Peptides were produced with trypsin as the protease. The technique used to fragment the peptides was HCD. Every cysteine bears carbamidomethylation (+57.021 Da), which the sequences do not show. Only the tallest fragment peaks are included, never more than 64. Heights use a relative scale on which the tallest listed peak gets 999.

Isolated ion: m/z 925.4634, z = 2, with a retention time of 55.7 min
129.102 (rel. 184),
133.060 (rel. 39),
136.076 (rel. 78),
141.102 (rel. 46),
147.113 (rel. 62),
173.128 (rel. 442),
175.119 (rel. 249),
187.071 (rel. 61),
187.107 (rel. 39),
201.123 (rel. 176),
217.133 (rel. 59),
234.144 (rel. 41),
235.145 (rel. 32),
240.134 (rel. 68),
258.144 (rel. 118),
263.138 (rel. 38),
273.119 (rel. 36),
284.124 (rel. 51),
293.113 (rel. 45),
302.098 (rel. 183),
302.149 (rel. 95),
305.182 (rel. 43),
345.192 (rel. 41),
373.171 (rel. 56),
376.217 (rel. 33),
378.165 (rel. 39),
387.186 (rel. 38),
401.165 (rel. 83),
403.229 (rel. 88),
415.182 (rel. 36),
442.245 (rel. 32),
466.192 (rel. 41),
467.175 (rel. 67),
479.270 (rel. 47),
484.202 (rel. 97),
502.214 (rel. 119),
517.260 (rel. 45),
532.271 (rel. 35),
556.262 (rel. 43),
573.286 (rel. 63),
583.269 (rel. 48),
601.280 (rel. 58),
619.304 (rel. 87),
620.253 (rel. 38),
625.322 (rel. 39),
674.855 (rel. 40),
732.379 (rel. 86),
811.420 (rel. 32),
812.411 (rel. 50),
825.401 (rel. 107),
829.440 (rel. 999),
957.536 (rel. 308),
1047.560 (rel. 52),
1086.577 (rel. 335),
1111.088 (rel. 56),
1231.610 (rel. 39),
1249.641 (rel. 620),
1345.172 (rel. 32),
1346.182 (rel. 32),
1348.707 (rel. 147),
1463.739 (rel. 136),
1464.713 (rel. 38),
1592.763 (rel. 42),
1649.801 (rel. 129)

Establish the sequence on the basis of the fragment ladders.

The precursor, m/z 925.4634 with charge state 2+, has neutral mass 1848.912 Da.

The y ladder begins at 19.018 (water plus a proton) and is read from the C-terminus:
y1 175.119: +156.101 = R
y3 403.229: +228.110 = perhaps D + L/I, or E + V, or M + P (order unknown)
y4 532.271: +129.042 = E
y5 619.304: +87.033 = S
y6 732.379: +113.075 = L/I
y7 829.440: +97.061 = P
y8 957.536: +128.096 = K
y9 1086.577: +129.041 = E
y10 1249.641: +163.064 = Y
y11 1348.707: +99.066 = V
y12 1463.739: +115.032 = D
y13 1592.763: +129.024 = E
y14 1649.801: +57.038 = G
From the last y ion to the intact peptide (MH+): 200.12 = perhaps L/I + S, or T + V (order unknown)

b series, read from the N-terminus, beginning at a proton (1.007):
b2 201.123: +200.116 = perhaps L/I + S, or T + V (order unknown)
b3 258.144: +57.021 = G
b4 387.186: +129.042 = E
b5 502.214: +115.028 = D
b6 601.280: +99.066 = V
b(n) 1231.610: +630.330 = a stretch that the mass alone does not identify

That gives [gap 200.116]GEDVYEKPLSE[gap 228.110]R; these steps do not settle the rest. Each L may be isoleucine.

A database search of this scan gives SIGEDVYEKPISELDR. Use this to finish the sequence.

The gap of 200.116 is SI, calculated 200.116.
The gap of 228.110 is LD, calculated 228.111.
The peptide's calculated mass is 1848.911 Da.

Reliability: 0.99
Identified fragments:
  175.12 y1
  403.23 y3
  532.27 y4
  619.30 y5
  732.38 y6
  829.44 y7
  957.54 y8
  479.27 y8++
  1086.58 y9
  1249.64 y10
  625.32 y10++
  1348.71 y11
  674.86 y11++
  1463.74 y12
  1592.76 y13
  1649.80 y14
  825.40 y14++
  201.12 b2
  258.14 b3
  387.19 b4
  502.21 b5
  601.28 b6
  1231.61 b11
  273.12 y2-NH3
  812.41 y7-NH3
  240.13 b3-H2O
  484.20 b5-H2O
  583.27 b6-H2O
  173.13 a2
  573.29 a6
  187.07 int(GE)
  235.15 int(VY-CO)
  263.14 int(VY)
  293.11 int(YE)
  302.10 int(GED)
  378.17 int(DVY)
  401.17 int(GEDV)
  415.18 int(IGED)
  136.08 imm(Y)